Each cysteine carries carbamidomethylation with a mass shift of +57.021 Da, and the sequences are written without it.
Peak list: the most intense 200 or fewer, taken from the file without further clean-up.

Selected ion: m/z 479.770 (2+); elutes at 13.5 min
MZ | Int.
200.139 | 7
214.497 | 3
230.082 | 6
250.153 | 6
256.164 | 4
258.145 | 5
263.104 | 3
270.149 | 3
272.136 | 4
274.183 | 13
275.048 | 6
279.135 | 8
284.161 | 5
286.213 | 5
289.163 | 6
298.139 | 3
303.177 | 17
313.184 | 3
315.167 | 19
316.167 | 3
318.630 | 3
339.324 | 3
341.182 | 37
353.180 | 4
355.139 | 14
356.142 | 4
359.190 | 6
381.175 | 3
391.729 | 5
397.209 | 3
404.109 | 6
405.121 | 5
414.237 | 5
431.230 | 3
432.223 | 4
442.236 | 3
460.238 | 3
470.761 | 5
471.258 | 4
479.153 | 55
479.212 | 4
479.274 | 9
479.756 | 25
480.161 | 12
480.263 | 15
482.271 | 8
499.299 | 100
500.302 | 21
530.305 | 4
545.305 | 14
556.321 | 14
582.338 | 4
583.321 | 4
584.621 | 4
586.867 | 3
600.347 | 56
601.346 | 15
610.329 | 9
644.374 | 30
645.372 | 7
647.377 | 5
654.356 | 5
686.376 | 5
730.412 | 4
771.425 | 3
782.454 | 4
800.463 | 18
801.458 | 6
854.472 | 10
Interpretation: GTK[+72.0211]TPINR
Match confidence: 75%
Lower-ranked matches: something unlisted, probability 25%
Neutral mass: 957.525 Da
Peak annotations: 499.299 [y4+], 600.347 [y5+], 341.182 [b3-H2O+], 500.302 [y4+ isotope], 800.463 [y6+], 601.346 [y5+ isotope], 482.271 [y4-NH3+], 359.190 [b3+], 289.163 [y2+], 250.153 [y4++], 470.761 [p-H2O++], 391.729 [y6-H2O++], 272.136 [y2-NH3+], 471.258 [p-H2O++ isotope], 782.454 [y6-H2O+], 583.321 [y5-NH3+], 582.338 [y5-H2O+], 460.238 [b4+]

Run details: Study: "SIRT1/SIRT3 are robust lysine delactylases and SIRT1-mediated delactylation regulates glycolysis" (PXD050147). The sample analysed here came from Homo sapiens. Sample details: strain: HepG2; material: cells; health: hepatoblastoma; genotype: SIRT1 knockout; extract: lysine lactylation peptide enrichment (pan anti-Kla). Digestion was done with trypsin. Setup: Q Exactive HF, HCD.